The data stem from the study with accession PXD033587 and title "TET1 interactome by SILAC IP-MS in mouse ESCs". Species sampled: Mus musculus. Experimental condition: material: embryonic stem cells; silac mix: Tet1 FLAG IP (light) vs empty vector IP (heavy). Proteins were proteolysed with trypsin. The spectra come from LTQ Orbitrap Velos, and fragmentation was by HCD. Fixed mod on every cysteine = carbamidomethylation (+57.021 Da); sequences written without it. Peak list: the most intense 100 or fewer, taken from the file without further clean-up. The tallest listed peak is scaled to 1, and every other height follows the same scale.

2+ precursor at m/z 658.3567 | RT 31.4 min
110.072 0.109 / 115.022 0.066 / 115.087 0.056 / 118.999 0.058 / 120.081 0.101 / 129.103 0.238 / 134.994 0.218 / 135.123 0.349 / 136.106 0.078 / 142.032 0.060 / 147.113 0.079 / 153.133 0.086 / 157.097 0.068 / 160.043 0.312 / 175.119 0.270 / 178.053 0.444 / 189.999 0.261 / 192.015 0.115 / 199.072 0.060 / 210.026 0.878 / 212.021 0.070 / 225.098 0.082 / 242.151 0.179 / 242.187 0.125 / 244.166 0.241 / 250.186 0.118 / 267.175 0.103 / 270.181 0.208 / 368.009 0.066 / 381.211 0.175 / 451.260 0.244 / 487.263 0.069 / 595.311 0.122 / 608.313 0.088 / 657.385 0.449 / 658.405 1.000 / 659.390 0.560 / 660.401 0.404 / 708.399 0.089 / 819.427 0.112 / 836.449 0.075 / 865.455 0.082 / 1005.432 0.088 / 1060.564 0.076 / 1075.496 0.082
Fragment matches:
  110.072 imm H
  115.087 a2
  135.123 y1-H2O
  136.106 y1-NH3
  153.133 y1
  267.175 y2
  451.260 y4
  487.263 y9++
  595.311 y6
  608.313 b6
  708.399 y7
  819.427 y8-NH3
  836.449 y8
  865.455 b9
  1060.564 y10
Candidate: AALSHQLGSPSNK[+6.0201] - 99%
Modified residues: a heavy SILAC label on K13
Chemical formula: C49[13C]6H92N18O19
Precursor error: +0.1 ppm
Backbone bonds with an ion: 8 of 12
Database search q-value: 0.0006
Protein: Sal-like protein 4 (Sall4, Q8BX22)
Protein positions: 114-126
Observed mass: 1314.699 Da
Order taken from the database: A1-L3, G8-S9, P10-S11